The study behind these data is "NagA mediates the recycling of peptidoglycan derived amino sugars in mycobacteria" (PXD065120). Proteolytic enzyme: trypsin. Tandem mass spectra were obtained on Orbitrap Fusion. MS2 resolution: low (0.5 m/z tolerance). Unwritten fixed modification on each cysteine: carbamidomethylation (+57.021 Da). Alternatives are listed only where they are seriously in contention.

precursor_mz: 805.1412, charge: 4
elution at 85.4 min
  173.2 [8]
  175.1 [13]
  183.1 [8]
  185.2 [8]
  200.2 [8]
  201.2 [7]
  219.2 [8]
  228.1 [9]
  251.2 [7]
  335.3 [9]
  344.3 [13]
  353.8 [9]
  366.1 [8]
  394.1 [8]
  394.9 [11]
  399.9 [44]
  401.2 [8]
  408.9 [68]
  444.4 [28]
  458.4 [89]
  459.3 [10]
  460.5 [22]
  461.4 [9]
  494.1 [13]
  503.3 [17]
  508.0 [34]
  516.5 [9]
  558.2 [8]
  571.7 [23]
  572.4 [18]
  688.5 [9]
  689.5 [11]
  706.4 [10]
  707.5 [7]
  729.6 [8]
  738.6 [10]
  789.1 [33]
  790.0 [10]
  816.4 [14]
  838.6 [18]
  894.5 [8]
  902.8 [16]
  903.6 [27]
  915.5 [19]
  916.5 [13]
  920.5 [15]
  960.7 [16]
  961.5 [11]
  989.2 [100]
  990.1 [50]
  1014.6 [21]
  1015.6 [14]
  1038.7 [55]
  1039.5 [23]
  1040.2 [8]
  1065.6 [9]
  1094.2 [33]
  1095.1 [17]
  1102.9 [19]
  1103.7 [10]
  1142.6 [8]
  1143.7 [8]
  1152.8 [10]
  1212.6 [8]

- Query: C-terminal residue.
  Arginine, written R.

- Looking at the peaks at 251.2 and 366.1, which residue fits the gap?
  The gap is 114.9, which matches aspartate (D), residue mass 115.0.

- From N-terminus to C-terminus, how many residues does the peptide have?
  Length: 28 residues.

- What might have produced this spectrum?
  HIDHPSEVVQVGDEVTVEVLDVDMDRER
Reliability: 99%
Also possible: none in contention

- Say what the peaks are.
  y1 175.1 | b2 251.2 | b6 2+ 344.3 | y5 2+ 353.8 | b3 366.1 | b7 2+ 408.9 | b8 2+ 458.4 | b4 503.3 | b9 2+ 508.0 | y5 706.4 | y12 2+ 738.6 | y13 2+ 789.1 | b7 816.4 | y14 2+ 838.6 | b8 915.5 | b8 iso1 916.5 | y7 920.5 | y16 2+ 960.7 | y17 2+ 989.2 | b9 1014.6 | b9 iso1 1015.6 | y18 2+ 1038.7 | y19 2+ 1102.9 | b10 1142.6

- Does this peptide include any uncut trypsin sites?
  1; cleavage was missed after R26.

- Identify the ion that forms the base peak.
  m/z 989.2 represents y17 2+, namely the last 17 residues (GDEVTVEVLDVDMDRER), charge 2+.